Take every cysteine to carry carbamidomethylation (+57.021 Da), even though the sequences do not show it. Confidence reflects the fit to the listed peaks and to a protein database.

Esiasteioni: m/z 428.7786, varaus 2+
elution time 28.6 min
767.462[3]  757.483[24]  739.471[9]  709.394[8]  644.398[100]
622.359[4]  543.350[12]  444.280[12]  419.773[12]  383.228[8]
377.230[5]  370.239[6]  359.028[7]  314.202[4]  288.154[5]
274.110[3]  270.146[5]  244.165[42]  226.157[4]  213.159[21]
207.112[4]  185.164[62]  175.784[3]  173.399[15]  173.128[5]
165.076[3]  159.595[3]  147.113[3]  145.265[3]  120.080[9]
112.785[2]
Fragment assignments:
- 147.113: y1
- 244.165: y2
- 444.280: y4
- 543.350: y5
- 644.398: y6
- 757.483: y7
- 213.159: b2
- 226.157: y2-H2O
- 739.471: y7-H2O
- 370.239: y7-H2O++
- 185.164: a2
- 419.773: parent-H2O++
- 270.146: internal TVS-H2O
- 288.154: internal TVS
Rank 1: VLTVSLPK
Certainty: confident, 99%
Close rivals: none
Elemental formula: C40H73N9O11; Calculated mass: 855.5430 Da; Precursor error: -0.4 ppm; Intensity explained: 78%; Cleavages seen: 6 of 7; Measured neutral mass: 855.543 Da; Residues the ladder does not order: S5-L6

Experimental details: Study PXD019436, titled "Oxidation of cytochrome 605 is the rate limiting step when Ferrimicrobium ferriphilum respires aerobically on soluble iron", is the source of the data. This sample is of Ferrimicrobium acidiphilum DSM 19497 origin. Sample conditions: run type: fraction series; strain: DSM 19497; material: cells; fraction: basic reverse phase fraction 12. The peptides result from digestion with trypsin. The fragmentation method was HCD, and the measurements were made on Orbitrap Fusion.